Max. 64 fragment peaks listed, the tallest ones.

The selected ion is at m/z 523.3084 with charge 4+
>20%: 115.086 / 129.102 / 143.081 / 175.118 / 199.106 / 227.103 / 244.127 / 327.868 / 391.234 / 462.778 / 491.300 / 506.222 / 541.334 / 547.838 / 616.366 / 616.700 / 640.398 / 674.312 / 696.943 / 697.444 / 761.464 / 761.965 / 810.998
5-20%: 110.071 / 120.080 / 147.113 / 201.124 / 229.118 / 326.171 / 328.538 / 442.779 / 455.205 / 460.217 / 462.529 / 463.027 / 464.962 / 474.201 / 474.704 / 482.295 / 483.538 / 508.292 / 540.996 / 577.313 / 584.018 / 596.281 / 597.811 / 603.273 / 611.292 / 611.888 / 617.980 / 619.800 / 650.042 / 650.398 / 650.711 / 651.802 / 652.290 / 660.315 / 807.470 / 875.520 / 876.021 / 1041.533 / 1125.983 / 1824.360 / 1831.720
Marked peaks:
- a2, 115.086
- b2, 143.081
- y1, 175.118
- internal TP, 199.106
- internal EV-CO, 201.124
- internal PE, 227.103
- internal EV, 229.118
- b3, 244.127
- internal PEV, 326.171
- y9³⁺, 327.868
- y8²⁺, 442.779
- y13³⁺, 464.962
- y9-H2O²⁺, 482.295
- y9²⁺, 491.300
- y15³⁺, 540.996
- y15³⁺ 13C, 541.334
- y10²⁺, 547.838
- y16³⁺, 584.018
- y11²⁺, 611.888
- y17³⁺, 616.366
- y17³⁺ 13C, 616.700
- y12²⁺, 640.398
- y18³⁺, 650.042
- y13²⁺, 696.943
- y13²⁺ 13C, 697.444
- y14²⁺, 761.464
- y14²⁺ 13C, 761.965
- y15²⁺, 810.998
- y16²⁺, 875.520
- y16²⁺ 13C, 876.021
Putative IDs: {"AATPEVELGKLPLGSRPAKR": 0.99}
PTMs: none; Molecular formula: C92H160N28O27; Bond coverage: 12 of 19; Order not fixed by the main ion series: L13-K19

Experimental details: Trypsin digestion, iTRAQ 8-plex labelling, fractionation, IMAC phosphopeptide enrichment for phospho runs, LC-MS/MS on LTQ Orbitrap Velos or Velos Pro. The sample: organism: Phaeodactylum tricornutum; material: cells. The proteins underwent trypsin digestion. The spectra were recorded on LTQ Orbitrap Velos.